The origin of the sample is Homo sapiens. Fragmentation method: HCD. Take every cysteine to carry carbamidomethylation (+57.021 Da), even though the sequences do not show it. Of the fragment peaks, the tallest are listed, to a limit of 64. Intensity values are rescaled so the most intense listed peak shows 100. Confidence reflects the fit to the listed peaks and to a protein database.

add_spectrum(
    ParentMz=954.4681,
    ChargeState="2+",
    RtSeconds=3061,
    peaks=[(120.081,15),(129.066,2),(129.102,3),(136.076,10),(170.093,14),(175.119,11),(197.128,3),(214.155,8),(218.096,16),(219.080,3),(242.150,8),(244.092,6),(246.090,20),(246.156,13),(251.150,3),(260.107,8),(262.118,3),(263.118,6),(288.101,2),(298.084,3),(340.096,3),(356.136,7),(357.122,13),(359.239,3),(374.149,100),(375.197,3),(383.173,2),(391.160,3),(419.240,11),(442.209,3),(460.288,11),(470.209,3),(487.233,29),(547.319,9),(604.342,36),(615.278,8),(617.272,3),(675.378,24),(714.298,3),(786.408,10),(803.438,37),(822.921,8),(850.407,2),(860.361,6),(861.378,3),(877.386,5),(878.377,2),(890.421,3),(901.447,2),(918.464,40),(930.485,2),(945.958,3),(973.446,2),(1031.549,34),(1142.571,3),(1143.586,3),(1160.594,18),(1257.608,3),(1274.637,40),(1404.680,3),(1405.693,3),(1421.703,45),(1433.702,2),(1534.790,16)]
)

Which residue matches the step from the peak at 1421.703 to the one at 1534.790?
The observed gap, 113.087, agrees with the residue mass of leucine or isoleucine (L/I), 113.084.

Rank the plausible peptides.
NMQIFNELDQAGSTLAR
Confidence: 0.99

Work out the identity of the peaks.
[(175.119, "y1"), (246.156, "y2"), (359.239, "y3"), (460.288, "y4"), (547.319, "y5"), (604.342, "y6"), (675.378, "y7"), (803.438, "y8"), (918.464, "y9"), (1031.549, "y10"), (1160.594, "y11"), (1274.637, "y12"), (1421.703, "y13"), (1534.790, "y14"), (246.090, "b2"), (374.149, "b3"), (487.233, "b4"), (877.386, "b7"), (786.408, "y8-NH3"), (1142.571, "y11-H2O"), (1257.608, "y12-NH3"), (1404.680, "y13-NH3"), (822.921, "y15-H2O(2+)"), (356.136, "b3-H2O"), (357.122, "b3-NH3"), (470.209, "b4-NH3"), (617.272, "b5-NH3"), (860.361, "b7-NH3"), (973.446, "b8-NH3"), (218.096, "a2"), (945.958, "parent-NH3(2+)"), (129.066, "int AG"), (214.155, "int QI-CO"), (242.150, "int QI"), (244.092, "int NE"), (260.107, "int MQ"), (262.118, "int FN"), (391.160, "int FNE"), (120.081, "imm(F)"), (1405.693, "y13-NH3 iso1")]

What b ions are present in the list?
b2, b3, b4 and b7.

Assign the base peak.
m/z 374.149, ion b3, the first 3 residues (NMQ), charge 1+.